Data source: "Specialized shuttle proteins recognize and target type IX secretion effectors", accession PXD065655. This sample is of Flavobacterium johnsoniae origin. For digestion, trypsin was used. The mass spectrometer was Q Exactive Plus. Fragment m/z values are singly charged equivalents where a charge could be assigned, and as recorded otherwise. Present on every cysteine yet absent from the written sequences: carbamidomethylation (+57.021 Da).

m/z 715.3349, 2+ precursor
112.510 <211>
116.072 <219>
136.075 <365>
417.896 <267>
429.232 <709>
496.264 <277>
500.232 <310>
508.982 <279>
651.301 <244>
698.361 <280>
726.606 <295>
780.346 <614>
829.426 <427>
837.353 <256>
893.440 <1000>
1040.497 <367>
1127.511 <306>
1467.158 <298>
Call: STNSFLESEM(ox)IR (0.90)
PTMs: oxidation on M10
Elemental formula: C59H96N16O23S
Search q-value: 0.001
Precursor neutral mass: 1428.655 Da
Cleavage: one end was not made by the enzyme
Residues whose order the peaks leave open: S1-S4, S8-R12
Assignments:
112.510 <211> "none"
116.072 <219> "none"
136.075 <365> "none"
417.896 <267> "none"
429.232 <709> "none"
496.264 <277> "none"
500.232 <310> "none"
508.982 <279> "none"
651.301 <244> "y5"
698.361 <280> "none"
726.606 <295> "none"
780.346 <614> "y6"
829.426 <427> "none"
837.353 <256> "none"
893.440 <1000> "y7"
1040.497 <367> "y8"
1127.511 <306> "none"
1467.158 <298> "none"